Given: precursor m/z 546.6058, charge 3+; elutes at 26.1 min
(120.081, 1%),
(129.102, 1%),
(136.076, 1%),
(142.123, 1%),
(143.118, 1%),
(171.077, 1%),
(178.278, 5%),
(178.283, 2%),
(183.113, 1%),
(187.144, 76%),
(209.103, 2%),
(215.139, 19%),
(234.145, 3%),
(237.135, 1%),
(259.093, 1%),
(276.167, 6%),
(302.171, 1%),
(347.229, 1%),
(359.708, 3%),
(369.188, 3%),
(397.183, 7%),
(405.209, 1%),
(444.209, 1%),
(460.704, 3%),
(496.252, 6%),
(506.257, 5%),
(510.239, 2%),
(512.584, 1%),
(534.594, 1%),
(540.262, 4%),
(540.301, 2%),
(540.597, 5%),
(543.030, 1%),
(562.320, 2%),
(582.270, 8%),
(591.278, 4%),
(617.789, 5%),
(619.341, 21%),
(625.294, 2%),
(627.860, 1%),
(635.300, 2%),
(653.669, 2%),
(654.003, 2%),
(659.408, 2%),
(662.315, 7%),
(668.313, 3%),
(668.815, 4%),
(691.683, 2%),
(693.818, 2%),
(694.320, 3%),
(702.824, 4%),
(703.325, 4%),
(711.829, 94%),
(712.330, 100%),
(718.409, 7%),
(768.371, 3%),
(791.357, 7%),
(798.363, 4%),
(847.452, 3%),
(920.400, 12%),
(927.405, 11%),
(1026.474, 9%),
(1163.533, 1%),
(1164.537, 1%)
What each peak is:
  234.145 y2
  347.229 y3
  562.320 y5
  619.341 y6
  718.409 y7
  359.708 y7^2
  847.452 y8
  444.209 b4
  591.278 b5
  662.315 b6
  791.357 b7
  920.400 b8
  460.704 b8^2
  510.239 b9^2
  129.102 y1-H2O
  694.320 b13-NH3^2
  540.597 parent-H2O^3
  120.081 imm. F
Suggested sequence: KGEEFAEEVGNTISK
Probability correct: 99%
Other contenders: none
Formula: C70H112N18O27; Monoisotopic mass: 1636.7944 Da; Bond coverage: 9 of 14; From protein: Protein YwqH (ywqH, P96720); Residues the ladder does not order: K1-E4, N11-T12, S14-K15

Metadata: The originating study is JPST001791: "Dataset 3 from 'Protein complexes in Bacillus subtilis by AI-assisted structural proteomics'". Species: Bacillus subtilis subsp. subtilis str. 168. Cells crosslinked in suspension with DSSO, lysed; soluble proteome fractionated by protein SEC into pools; tryptic digestion; crosslinked peptides enriched by SCX and separated by peptide SEC; Orbitrap Fusion Lumos or Q Exactive HF LC-MS/MS. Sample details: strain: 168; material: cells, soluble proteome; treatment: in-cell crosslinking with DSSO; extract: crosslinked peptides enriched by cation exchange and size exclusion chromatography. Proteolysis was carried out with trypsin. Acquisition instrument: Orbitrap Fusion Lumos.